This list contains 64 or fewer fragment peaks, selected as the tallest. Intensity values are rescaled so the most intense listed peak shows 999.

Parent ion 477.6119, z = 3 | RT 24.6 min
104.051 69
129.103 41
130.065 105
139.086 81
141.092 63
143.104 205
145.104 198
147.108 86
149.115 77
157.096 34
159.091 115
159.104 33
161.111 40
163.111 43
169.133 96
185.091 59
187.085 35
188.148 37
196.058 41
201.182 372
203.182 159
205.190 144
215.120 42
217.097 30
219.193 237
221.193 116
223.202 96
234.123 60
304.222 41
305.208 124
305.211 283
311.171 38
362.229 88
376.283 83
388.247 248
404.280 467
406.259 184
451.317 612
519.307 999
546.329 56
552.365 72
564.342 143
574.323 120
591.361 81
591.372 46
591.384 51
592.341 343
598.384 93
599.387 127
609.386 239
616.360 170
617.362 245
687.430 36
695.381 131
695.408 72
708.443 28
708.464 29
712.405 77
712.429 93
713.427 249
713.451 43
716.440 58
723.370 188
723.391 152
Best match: (itraq8)-TWMVGTK(itraq8)
Confidence: very strong, 99%
Molecular formula: C51[13C]14H107N15[15N]2O16S
Explained intensity: 27%
Backbone bonds with an ion: 5 of 6
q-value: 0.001
Species: Felis catus
Ion assignments: {"451.317": "y1", "552.365": "y2", "609.386": "y3", "406.259": "b1", "592.341": "b2", "591.372": "y3-H2O", "574.323": "b2-H2O", "564.342": "a2", "695.381": "a3", "104.051": "imm. M", "159.091": "imm. W", "305.211": "tag ion"}

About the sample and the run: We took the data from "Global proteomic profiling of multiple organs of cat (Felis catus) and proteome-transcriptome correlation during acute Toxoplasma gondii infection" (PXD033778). Sampled organism(s): Felis catus. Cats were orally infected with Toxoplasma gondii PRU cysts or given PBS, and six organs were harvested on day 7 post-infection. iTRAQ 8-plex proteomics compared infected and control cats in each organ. Conditions of this sample: time: 7 days post-infection. Cleavage enzyme: trypsin. Instrument: TripleTOF 5600.